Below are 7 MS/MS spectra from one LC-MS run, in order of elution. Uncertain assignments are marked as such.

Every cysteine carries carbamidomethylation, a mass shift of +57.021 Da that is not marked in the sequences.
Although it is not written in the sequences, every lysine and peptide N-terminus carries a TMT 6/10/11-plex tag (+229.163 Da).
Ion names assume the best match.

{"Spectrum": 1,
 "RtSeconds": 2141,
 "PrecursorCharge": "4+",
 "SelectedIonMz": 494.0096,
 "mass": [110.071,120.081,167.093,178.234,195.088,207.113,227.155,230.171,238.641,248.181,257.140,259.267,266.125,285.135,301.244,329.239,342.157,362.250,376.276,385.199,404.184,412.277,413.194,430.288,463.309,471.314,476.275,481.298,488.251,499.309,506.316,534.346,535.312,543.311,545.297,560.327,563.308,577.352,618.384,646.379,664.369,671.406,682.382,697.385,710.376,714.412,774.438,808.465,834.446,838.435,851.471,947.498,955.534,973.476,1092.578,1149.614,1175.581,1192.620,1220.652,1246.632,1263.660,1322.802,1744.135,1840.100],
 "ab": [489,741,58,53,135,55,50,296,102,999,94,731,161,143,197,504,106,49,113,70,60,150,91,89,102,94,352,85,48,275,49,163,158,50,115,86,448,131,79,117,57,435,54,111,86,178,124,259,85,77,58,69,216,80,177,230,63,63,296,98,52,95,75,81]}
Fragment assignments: no assignments
Likeliest peptide: not identified

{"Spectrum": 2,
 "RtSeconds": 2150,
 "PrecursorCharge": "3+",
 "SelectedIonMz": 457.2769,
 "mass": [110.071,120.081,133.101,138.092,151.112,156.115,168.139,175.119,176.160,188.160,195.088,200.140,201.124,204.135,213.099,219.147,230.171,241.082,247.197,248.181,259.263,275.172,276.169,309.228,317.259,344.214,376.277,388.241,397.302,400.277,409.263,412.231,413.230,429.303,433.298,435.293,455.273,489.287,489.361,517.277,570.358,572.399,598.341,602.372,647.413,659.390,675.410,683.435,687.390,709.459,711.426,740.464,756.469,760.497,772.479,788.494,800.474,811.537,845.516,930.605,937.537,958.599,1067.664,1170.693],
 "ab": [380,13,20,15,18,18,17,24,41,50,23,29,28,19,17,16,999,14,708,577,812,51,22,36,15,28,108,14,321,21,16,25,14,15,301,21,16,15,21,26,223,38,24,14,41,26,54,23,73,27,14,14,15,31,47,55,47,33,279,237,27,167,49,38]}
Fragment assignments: y1+ (376.277); y2+ (433.298); y3+ (570.358); b1+ (344.214); b4+ (687.390); b5+ (800.474); b6+ (937.537); a4+ (659.390); a5+ (772.479); H immonium (110.071); whole tag (230.171)
Likeliest peptide: NEITLHGK
Probability: 0.60
Alternative assignments: something unlisted, probability 0.40

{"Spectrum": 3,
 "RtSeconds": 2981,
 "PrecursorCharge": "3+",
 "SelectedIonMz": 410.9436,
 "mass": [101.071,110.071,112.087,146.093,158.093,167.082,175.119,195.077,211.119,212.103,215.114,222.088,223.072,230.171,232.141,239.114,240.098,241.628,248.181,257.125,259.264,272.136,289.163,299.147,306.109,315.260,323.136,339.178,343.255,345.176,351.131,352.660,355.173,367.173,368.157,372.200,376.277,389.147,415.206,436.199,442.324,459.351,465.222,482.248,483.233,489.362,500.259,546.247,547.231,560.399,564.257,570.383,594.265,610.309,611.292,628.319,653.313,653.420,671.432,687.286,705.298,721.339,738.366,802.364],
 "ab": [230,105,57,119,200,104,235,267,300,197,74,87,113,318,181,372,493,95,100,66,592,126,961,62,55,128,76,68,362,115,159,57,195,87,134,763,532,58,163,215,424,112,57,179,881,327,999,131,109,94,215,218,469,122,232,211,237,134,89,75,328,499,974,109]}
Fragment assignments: no assignments
Likeliest peptide: no reliable match

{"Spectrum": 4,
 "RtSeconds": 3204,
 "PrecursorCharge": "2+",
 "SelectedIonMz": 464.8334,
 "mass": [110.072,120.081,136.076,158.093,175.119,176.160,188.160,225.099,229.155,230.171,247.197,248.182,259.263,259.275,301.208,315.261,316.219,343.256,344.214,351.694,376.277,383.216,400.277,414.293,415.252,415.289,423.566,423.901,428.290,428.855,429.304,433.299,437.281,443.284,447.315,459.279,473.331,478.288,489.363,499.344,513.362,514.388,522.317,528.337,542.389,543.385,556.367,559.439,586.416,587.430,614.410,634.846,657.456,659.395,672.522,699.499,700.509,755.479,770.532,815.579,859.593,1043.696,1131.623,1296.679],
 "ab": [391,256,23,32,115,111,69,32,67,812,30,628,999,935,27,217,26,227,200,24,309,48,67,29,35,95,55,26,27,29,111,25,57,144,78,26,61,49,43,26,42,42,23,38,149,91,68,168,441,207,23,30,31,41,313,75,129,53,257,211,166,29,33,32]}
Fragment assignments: no assignments
Likeliest peptide: no reliable match

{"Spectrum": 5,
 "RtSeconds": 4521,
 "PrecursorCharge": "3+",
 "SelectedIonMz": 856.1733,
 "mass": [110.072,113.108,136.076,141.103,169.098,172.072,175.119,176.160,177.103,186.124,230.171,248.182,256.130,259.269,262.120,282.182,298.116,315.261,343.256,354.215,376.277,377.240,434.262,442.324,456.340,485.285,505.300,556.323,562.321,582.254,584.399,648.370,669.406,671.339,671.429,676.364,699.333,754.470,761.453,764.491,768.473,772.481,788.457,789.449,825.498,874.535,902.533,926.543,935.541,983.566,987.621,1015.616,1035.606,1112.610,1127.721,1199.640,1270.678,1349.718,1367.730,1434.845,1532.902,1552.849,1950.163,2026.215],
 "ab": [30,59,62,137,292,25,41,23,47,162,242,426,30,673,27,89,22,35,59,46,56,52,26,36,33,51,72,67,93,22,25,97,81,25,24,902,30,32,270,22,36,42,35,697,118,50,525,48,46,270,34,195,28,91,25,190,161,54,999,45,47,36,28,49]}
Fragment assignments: no assignments
Likeliest peptide: none found

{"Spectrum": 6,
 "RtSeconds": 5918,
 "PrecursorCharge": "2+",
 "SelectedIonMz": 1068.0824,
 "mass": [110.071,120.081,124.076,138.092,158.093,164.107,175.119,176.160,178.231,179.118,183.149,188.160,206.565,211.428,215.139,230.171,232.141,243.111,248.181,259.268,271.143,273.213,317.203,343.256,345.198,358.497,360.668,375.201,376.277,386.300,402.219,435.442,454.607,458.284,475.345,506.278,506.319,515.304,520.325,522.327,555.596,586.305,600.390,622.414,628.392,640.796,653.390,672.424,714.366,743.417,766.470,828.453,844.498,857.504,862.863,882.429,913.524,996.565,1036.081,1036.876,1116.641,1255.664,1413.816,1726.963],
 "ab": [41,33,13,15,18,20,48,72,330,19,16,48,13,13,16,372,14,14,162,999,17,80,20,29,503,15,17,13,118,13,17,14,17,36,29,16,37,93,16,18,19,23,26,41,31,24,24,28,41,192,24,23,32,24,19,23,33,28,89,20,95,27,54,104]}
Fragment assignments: no assignments
Likeliest peptide: none found

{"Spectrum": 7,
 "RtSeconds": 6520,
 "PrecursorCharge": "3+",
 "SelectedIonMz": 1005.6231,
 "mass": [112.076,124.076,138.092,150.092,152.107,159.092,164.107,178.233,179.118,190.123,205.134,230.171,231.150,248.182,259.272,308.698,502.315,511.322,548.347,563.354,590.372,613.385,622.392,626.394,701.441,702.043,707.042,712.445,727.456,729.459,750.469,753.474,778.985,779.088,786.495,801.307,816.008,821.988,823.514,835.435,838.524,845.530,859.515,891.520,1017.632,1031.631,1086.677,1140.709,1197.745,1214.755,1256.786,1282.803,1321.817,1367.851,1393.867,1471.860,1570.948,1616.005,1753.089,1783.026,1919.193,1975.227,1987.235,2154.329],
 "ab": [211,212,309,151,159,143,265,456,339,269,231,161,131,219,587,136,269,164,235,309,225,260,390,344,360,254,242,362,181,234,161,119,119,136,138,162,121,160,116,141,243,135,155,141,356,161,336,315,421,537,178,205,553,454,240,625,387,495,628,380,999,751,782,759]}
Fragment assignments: no assignments
Likeliest peptide: no reliable match

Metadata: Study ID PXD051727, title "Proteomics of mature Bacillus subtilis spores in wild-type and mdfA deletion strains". The sample comes from Bacillus subtilis PY79. The study asks how metabolic differentiation during sporulation, which depends on the mdfA (yjbA) gene, affects the proteome of mature Bacillus subtilis spores. Wild-type and mdfA deletion spores were labelled with two TMT10plex tags (129C and 130N), combined, and split into eight high-pH reversed-phase fractions. Spores lysed in 8 M urea, reduced with TCEP, alkylated with chloroacetamide, digested with LysC and trypsin, C18 desalted, TMT10plex labelled, high-pH reversed-phase fractionated into 8 fractions; nano-UPLC C18 with Orbitrap Fusion Lumos HCD data-dependent acquisition. Protein digestion was performed with trypsin.